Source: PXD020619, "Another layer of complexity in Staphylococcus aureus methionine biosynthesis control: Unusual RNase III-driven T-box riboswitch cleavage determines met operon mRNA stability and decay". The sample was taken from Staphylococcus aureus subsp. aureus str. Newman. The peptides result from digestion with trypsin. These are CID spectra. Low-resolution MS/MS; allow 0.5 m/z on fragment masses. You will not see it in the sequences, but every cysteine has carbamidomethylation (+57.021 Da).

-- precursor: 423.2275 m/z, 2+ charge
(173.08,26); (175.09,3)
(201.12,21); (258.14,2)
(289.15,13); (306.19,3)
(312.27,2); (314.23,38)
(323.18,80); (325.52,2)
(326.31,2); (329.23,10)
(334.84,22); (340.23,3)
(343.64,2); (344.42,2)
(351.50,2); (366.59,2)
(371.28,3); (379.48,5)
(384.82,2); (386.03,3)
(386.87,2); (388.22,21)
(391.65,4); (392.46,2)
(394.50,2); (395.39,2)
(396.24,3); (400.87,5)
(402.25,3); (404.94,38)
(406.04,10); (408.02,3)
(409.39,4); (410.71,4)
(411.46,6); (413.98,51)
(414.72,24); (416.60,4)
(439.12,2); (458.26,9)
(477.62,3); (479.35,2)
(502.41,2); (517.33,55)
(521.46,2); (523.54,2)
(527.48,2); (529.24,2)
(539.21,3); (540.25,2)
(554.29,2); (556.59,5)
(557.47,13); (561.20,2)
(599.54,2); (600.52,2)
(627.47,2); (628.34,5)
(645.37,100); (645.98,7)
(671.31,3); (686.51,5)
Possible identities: {"SLQEVNR": 0.50, "SIQEVNR": 0.50}
Mass alone cannot separate the I and L versions.
Fragment matches (best match): y5 at 645.37, y5++ at 323.18, y4 at 517.33, prec-H2O++ at 413.98, y5-H2O++ at 314.23, a2 at 173.08, b2 at 201.12, y3 at 388.22, y2 at 289.15, b5 at 557.47, b3 at 329.23, b4 at 458.26, y5-NH3 at 628.34, b6 at 671.31, y1 at 175.09, b3-NH3 at 312.27